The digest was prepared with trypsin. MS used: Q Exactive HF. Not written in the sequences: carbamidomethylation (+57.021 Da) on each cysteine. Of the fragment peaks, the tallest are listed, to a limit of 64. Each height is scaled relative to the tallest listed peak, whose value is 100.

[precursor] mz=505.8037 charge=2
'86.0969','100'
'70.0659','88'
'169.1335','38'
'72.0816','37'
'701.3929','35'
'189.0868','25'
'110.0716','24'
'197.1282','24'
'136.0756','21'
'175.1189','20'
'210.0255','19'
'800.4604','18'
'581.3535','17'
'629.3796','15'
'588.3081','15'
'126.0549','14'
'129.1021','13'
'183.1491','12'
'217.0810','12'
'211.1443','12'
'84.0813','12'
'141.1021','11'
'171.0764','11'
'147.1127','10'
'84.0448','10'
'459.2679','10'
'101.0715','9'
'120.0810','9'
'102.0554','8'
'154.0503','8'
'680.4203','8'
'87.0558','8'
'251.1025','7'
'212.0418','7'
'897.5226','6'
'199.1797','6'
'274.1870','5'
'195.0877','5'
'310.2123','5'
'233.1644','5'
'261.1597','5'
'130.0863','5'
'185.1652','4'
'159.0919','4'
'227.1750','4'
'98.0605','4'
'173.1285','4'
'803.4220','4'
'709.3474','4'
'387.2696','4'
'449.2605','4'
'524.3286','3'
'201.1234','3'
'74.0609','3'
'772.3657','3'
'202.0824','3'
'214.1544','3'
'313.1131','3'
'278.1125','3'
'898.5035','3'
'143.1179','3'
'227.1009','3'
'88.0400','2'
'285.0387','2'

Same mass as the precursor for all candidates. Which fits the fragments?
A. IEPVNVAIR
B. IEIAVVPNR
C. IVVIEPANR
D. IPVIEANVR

D fits best.

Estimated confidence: secure, 99%
Fragment assignments: 70.0659 [immonium P]; 72.0816 [immonium V]; 84.0448 [immonium E-H2O]; 86.0969 [immonium L/I]; 87.0558 [immonium N]; 102.0554 [immonium E]; 169.1335 [internal PV-CO]; 175.1189 [y1]; 183.1491 [a2]; 197.1282 [internal PV]; 211.1443 [b2]; 274.1870 [y2]; 310.2123 [b3]; 449.2605 [y8++]; 459.2679 [y4]; 588.3081 [y5]; 701.3929 [y6]; 800.4604 [y7]; 897.5226 [y8]
Probable co-eluting peptide: SESNQSSLVGHLVR, charge 3, m/z 504.93; its peaks: 217.0810 [b2]; 387.2696 [y3]; 524.3286 [y4]; 581.3535 [y5]; 680.4203 [y6]